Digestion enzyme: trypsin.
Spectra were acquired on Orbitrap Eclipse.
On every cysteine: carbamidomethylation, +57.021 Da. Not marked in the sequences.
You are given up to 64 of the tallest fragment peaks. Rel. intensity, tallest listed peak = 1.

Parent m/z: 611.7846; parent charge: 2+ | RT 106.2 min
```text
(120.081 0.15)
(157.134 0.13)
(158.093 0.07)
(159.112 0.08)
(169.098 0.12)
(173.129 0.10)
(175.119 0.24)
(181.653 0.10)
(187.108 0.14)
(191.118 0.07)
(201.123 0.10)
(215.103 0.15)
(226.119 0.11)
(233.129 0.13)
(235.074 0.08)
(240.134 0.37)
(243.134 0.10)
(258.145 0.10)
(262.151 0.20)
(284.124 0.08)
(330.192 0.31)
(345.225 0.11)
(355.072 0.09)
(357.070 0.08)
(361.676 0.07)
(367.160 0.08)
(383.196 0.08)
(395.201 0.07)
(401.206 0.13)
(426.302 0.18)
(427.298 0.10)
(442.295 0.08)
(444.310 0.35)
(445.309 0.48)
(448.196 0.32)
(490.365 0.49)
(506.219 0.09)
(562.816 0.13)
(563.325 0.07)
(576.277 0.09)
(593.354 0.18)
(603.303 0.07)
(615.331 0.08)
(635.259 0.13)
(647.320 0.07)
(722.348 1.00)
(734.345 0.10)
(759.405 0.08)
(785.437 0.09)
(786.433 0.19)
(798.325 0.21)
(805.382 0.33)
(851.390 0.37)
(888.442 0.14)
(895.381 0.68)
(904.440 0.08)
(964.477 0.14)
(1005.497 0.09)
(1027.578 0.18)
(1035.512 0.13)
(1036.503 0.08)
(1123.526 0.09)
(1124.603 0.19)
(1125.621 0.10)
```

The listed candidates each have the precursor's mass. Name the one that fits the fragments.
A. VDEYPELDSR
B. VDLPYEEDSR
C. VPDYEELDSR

Answer: B, VDLPYEEDSR. Looking at matched b and y ions, we get 3 for A, 8 for B and 2 for C.

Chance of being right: 99%
What each peak is:
- y1-NH3, 158.093
- y1, 175.119
- a2, 187.108
- b2, 215.103
- y2, 262.151
- y7++, 448.196
- y4, 506.219
- y5, 635.259
- y6, 798.325
- y7, 895.381
Probably co-isolated: VSALEPTEGYR, 2+, precursor 611.31. Ions: b3 258.145, y3 395.201, y6 722.348, y7 851.390, y8 964.477, y9 1035.512